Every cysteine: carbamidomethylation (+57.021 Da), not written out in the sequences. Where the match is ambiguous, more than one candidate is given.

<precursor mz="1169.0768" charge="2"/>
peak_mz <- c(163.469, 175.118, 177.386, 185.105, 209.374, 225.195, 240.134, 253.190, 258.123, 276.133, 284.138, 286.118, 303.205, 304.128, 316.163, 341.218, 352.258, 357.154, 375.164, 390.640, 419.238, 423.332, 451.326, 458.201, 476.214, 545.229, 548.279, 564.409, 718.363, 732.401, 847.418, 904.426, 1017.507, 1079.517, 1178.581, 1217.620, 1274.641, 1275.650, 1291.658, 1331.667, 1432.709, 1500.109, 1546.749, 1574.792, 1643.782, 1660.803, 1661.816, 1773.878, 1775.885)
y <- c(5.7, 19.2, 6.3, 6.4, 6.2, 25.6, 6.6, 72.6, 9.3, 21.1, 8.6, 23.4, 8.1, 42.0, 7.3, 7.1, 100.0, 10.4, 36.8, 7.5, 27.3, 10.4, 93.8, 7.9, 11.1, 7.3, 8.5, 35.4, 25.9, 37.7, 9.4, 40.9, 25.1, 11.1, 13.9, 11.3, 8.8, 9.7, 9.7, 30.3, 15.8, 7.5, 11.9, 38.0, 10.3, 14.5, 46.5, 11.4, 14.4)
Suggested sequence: (+42.01)-NFATSISPWIVTMDALEPFR, very likely, 85%
PTMs: acetylation on the N-terminus
Formula: C108H161N25O31S
Precursor mass error: -5.2 ppm
Matched intensity: 42%
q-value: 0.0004
From protein: fumarylacetoacetase (Fjoh_3411, A5FED7)
Location: 263-282
Order taken from the database: N1-F2, S5-I6, P8-W9, T12-M13, A15-L16, P18-F19
Ion assignments:
1661.816 y14
304.128 b2
1574.792 y13
732.401 y6
375.164 b3
419.238 y3
1017.507 y18++
286.118 b2-H2O
276.133 a2
175.118 y1
1178.581 y10
1079.517 y9
476.214 b4
357.154 b3-H2O
1291.658 y11
1275.650 y11-NH3 isotope
847.418 y7
1274.641 y11-NH3
284.138 internal PW
548.279 y4
458.201 b4-H2O
545.229 b5-H2O

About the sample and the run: The sample derives from Flavobacterium johnsoniae UW101. Conditions of this sample: strain: UW101; material: soluble fraction; extract: SDS-PAGE gel bands, trypsin digest. Protease used: trypsin. Mass spectrometer used: Orbitrap Fusion Lumos.